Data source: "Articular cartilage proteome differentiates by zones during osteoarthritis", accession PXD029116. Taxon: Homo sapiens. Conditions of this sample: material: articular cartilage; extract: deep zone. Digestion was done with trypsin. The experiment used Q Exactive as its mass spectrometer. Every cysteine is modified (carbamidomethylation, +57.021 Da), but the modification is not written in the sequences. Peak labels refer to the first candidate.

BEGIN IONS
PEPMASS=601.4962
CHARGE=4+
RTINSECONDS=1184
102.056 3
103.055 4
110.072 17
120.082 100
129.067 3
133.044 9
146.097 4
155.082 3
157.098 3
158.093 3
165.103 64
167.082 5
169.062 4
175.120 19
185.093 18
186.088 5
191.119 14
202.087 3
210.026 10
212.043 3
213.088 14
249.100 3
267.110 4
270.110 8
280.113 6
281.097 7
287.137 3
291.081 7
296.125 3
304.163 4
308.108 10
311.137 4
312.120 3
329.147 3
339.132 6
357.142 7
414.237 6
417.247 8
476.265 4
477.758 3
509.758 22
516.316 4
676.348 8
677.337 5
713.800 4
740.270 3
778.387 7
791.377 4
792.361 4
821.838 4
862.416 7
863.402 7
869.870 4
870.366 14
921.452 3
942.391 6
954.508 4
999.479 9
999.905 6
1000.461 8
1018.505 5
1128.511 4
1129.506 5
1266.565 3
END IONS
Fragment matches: no ion series assigned
Proposed sequence: unknown
Precursor neutral mass: 2401.956 Da